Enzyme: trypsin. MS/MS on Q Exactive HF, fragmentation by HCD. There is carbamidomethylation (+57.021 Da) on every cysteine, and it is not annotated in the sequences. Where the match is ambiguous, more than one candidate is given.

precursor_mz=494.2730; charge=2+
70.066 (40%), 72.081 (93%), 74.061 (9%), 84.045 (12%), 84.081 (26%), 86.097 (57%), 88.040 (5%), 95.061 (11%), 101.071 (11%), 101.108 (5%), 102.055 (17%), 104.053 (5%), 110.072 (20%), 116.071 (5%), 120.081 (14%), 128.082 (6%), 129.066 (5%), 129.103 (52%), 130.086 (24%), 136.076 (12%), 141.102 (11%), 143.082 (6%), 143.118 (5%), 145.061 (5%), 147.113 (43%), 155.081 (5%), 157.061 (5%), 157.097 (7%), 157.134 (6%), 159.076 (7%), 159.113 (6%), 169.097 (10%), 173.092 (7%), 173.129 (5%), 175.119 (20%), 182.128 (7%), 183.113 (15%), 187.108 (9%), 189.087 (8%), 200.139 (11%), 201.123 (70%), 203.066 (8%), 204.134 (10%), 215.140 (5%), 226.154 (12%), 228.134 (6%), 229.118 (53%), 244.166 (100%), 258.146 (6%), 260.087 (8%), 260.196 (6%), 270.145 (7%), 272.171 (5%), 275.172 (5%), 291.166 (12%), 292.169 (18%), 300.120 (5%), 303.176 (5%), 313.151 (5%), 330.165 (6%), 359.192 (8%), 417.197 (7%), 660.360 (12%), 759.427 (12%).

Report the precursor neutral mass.
986.531 Da, obtained as 2 × (m/z − 1.00728).

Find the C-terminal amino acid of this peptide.
Lysine, K.

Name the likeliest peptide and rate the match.
VEVSTIDPK
Confidence: 0.99

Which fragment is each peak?
- 70.07: imm(P)
- 72.08: imm(V)
- 74.06: imm(T)
- 84.05: imm(E-H2O)
- 84.08: imm(K-NH3)
- 86.10: imm(L/I)
- 88.04: imm(D)
- 101.11: imm(K)
- 102.06: imm(E)
- 129.10: y(1)-H2O
- 130.09: y(1)-NH3
- 147.11: y(1)
- 159.11: internal VS-CO
- 169.10: internal VS-H2O
- 187.11: internal VS
- 189.09: internal ST
- 201.12: a(2)
- 215.14: internal TI
- 226.15: y(2)-H2O
- 229.12: b(2)
- 244.17: y(2)
- 330.17: internal TID
- 359.19: y(3)
- 417.20: internal EVST
- 660.36: y(6)
- 759.43: y(7)

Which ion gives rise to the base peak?
The ion y(2) gives the peak at m/z 244.166; it corresponds to the last 2 residues (PK), charge 1+.

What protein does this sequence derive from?
Transthyretin-like family protein (ttr-59, H2KYJ2, Caenorhabditis elegans), residues 80 to 88.

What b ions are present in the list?
b2.